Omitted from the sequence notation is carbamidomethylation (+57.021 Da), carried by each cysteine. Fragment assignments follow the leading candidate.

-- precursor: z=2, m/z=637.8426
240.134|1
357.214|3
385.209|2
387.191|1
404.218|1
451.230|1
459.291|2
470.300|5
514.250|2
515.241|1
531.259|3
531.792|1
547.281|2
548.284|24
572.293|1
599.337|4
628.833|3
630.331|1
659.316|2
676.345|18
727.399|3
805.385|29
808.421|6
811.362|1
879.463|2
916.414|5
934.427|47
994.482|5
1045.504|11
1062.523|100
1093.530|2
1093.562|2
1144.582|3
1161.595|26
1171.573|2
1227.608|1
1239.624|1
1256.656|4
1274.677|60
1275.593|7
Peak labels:
357.214 → int VKE
387.191 → int KEE
404.218 → b7-NH3++
451.230 → y3
470.300 → b4
531.259 → y4-NH3
548.284 → y4
572.293 → y9-H2O++
599.337 → b5
628.833 → parent-H2O++
659.316 → y5-NH3
676.345 → y5
727.399 → b6
805.385 → y6
916.414 → y7-H2O
934.427 → y7
1045.504 → y8-NH3
1062.523 → y8
1161.595 → y9
1274.677 → parent
Peptide: IVKEEQPFER, probability 99%
Chemical formula: C57H91N15O18
Calculated mass: 1273.6667 Da
Bonds covered: 7 of 9
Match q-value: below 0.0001
Measured neutral mass: 1273.671 Da

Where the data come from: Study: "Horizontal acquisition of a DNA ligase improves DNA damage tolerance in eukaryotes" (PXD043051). The sample was prepared from Adineta vaga. Peptides were produced with trypsin as the protease. Instrument for these spectra: timsTOF Pro.